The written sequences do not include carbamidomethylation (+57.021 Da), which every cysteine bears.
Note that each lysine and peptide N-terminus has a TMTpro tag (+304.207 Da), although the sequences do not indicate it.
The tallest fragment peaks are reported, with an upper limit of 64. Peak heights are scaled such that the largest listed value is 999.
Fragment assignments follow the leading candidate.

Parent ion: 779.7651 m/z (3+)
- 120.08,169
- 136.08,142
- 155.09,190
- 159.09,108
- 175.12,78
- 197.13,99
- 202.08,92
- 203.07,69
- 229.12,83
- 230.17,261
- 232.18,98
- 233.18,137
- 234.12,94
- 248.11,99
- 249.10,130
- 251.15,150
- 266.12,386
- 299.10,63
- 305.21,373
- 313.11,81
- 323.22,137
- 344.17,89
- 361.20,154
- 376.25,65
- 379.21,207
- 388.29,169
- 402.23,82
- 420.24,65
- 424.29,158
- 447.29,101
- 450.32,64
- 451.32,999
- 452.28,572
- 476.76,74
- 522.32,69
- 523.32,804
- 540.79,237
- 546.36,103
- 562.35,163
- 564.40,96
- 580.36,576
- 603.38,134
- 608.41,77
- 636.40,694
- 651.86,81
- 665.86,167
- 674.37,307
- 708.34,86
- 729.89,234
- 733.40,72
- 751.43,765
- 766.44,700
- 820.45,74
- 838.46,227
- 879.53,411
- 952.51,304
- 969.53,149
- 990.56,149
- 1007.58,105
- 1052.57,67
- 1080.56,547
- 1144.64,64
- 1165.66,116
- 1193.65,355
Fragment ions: 451.32 -> y1, 580.36 -> y2, 766.44 -> y3, 879.53 -> y4, 1007.58 -> y5, 1144.64 -> y6, 452.28 -> b1, 523.32 -> b2, 636.40 -> b3, 751.43 -> b4, 838.46 -> b5, 952.51 -> b6, 1080.56 -> b7, 1193.65 -> b8, 665.86 -> b9 2+, 729.89 -> b10 2+, 562.35 -> y2-H2O, 990.56 -> y5-NH3, 820.45 -> b5-H2O, 424.29 -> a1, 608.41 -> a3, 1052.57 -> a7, 1165.66 -> a8, 202.08 -> internal-SN, 203.07 -> internal-DS, 229.12 -> internal-ID, 251.15 -> internal-LH, 266.12 -> internal-HQ, 379.21 -> internal-QLH, 120.08 -> F immonium, 159.09 -> W immonium, 305.21 -> intact tag
Putative peptide: FAIDSNQLHQLWEK, very strong
Elemental formula: C95[13C]14H167N23[15N]4O29
Calculated mass: 2336.2774 Da
Intensity explained: 72%
Species: Rattus norvegicus
Observed mass: 2336.273 Da

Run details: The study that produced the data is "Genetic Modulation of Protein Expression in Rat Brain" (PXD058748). The sample comes from Rattus norvegicus. Conditions of this sample: material: whole brain. Digestion protease: trypsin. Fragmentation was carried out by HCD, with Orbitrap Fusion as the instrument.